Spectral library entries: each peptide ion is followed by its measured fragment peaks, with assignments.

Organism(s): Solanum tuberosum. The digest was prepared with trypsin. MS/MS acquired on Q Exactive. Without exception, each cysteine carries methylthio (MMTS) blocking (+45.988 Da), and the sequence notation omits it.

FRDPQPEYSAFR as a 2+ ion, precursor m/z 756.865
Peak: 419.204 / 100 <b3>
Peak: 1094.527 / 97 <y9>
Peak: 869.414 / 59 <y7>
Peak: 175.120 / 52 <y1>
Peak: 120.082 / 44 <imm. F>
Peak: 287.152 / 40 <b2-NH3>
Peak: 110.072 / 40
Peak: 643.317 / 30 <y5>
Peak: 1079.526 / 27
Peak: 304.173 / 24 <b2>
Peak: 347.219 / 24
Peak: 322.186 / 23 <y2>
Peak: 942.469 / 22
Peak: 226.125 / 20
Peak: 402.177 / 17 <b3-NH3>
Peak: 129.102 / 17
Peak: 758.511 / 16
Peak: 437.230 / 15
Peak: 158.091 / 14 <y1-NH3>
Peak: 1209.555 / 13 <y10>
Peak: 136.077 / 13 <imm. Y>
Peak: 1191.543 / 13 <b10>
Peak: 115.086 / 12
Peak: 841.420 / 11
Peak: 275.127 / 11
Peak: 540.266 / 11
Peak: 227.096 / 10
Peak: 1310.615 / 10 <a11>
Peak: 748.358 / 10 <p-NH3(2+)>
Peak: 199.105 / 10
Peak: 185.094 / 9 <DP-CO internal>
Peak: 305.149 / 9
Peak: 147.110 / 9
Peak: 715.437 / 8
Peak: 190.099 / 8
Peak: 230.098 / 8
Peak: 852.401 / 8 <b7-H2O>
Peak: 531.265 / 8
Peak: 130.081 / 8
Peak: 245.128 / 7
Peak: 112.087 / 7 <imm. R-NH3>
Peak: 141.101 / 7
Peak: 288.210 / 7
Peak: 101.074 / 7
Peak: 169.130 / 6
Peak: 255.114 / 6
Peak: 616.322 / 6
Peak: 480.257 / 6 <y4>
Peak: 213.088 / 6 <DP internal>
Peak: 1338.615 / 6 <b11>
Peak: 1163.547 / 6 <a10>
Peak: 258.112 / 6
Peak: 324.143 / 6
Peak: 608.794 / 5
Peak: 204.128 / 5
Peak: 157.104 / 5
Peak: 1033.475 / 5 <b8>
Peak: 390.167 / 5 <PEY internal>
Peak: 116.069 / 5
Peak: 1103.570 / 5
Peak: 878.427 / 5
Peak: 674.817 / 5 <y11-NH3(2+)>
Peak: 274.186 / 5
Peak: 393.223 / 5 <y3>
Estimated confidence: high, 99%